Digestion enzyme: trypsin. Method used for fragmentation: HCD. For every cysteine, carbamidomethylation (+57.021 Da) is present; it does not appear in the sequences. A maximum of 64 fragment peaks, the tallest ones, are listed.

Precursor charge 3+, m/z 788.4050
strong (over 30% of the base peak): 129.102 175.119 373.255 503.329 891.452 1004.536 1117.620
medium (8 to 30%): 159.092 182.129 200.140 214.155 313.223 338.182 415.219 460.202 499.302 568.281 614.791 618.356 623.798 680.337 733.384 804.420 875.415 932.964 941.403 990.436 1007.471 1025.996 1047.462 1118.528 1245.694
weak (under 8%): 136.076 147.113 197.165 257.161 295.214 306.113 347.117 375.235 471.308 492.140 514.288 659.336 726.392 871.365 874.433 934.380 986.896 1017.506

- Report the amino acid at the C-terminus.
  Arginine, symbol R.

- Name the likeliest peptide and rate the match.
  KALWCSEDKQILSADDKTVR
Est. probability: 99%
Next best: n/a

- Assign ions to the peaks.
  159.092 (imm W), 175.119 (y1), 182.129 (b2-18), 200.140 (b2), 257.161 (y2-17), 295.214 (b3-18), 313.223 (b3), 347.117 (internal WC), 375.235 (y3), 460.202 (internal LWC), 471.308 (a4), 492.140 (internal CSED), 499.302 (b4), 503.329 (y4), 614.791 (b10-18^2), 618.356 (y5), 623.798 (b10^2), 659.336 (b5), 680.337 (b11^2), 733.384 (y6), 804.420 (y7), 874.433 (y8-17), 875.415 (b7), 891.452 (y8), 932.964 (y16^2), 990.436 (b8), 1004.536 (y9), 1025.996 (y17^2), 1117.620 (y10), 1118.528 (b9)

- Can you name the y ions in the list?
  y1, y3, y4, y5, y6, y7, y8, y9, y10, y16 and y17.